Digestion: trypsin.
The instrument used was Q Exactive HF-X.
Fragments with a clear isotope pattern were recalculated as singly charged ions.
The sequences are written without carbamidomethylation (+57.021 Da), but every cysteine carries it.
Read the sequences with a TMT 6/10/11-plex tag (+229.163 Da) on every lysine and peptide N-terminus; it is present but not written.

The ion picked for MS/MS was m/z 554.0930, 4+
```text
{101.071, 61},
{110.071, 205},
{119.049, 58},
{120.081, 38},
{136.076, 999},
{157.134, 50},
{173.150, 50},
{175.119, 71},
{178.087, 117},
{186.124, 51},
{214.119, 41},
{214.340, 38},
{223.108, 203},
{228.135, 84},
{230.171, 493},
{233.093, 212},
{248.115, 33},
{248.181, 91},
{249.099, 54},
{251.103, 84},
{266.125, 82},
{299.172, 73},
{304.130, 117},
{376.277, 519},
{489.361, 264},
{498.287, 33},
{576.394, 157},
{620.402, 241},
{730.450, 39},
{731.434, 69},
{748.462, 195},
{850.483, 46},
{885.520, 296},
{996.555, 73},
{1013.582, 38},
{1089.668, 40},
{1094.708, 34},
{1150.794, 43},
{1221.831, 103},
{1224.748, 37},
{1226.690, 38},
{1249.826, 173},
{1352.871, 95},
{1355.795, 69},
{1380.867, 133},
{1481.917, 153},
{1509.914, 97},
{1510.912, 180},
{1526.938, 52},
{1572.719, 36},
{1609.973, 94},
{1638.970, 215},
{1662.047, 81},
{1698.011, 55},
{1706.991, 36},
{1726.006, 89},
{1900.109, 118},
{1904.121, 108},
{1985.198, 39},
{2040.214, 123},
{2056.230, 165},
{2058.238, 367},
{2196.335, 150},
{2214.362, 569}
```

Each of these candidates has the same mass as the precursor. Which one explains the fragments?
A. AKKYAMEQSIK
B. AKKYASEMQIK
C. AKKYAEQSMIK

Answer: A
Looking at matched b and y ions, we get 6 for A, 4 for B and 4 for C.

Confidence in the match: secure, 99%
Peaks accounted for: Q immonium 101.071 | Y immonium 136.076 | tag ion 230.171 | y_1 376.277 | y_2 489.361 | y_3 576.394 | a_5 1221.831 | b_5 1249.826 | a_6 1352.871 | b_6 1380.867 | a_7 1481.917 | b_7 1509.914 | b_9-18 1706.991